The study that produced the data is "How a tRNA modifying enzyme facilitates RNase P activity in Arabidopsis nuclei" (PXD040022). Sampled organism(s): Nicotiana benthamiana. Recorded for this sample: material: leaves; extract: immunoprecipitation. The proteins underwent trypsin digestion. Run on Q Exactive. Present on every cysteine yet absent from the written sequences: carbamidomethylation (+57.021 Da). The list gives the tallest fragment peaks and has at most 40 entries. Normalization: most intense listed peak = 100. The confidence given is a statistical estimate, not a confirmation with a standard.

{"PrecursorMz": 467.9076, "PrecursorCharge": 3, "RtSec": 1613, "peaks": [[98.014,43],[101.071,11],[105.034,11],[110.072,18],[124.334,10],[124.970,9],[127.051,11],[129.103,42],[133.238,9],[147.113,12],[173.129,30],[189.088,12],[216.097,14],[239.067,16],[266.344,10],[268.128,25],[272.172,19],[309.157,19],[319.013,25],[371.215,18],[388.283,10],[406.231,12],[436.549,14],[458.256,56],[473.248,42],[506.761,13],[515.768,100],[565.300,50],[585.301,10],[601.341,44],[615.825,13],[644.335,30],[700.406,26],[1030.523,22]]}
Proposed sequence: NGTVDSQVKSNPR (firm)
Modifications: none
Chemical formula: C56H96N20O22
Calculated monoisotopic mass: 1400.7008 Da
Explained intensity: 55%
Precursor neutral mass: 1400.701 Da
Stretches of unproven order: S6-Q7, S10-N11, P12-R13
Ion assignments:
| m/z | ion |
|---|---|
| 515.768 | y9++ |
| 458.256 | y8++ |
| 565.300 | y10++ |
| 601.341 | y5+ |
| 473.248 | y4+ |
| 644.335 | y12++ |
| 700.406 | y6+ |
| 1030.523 | y9+ |
| 272.172 | y2+ |
| 216.097 | internal-SQ |
| 615.825 | y11++ |
| 506.761 | y9-H2O++ |
| 101.071 | imm. Q |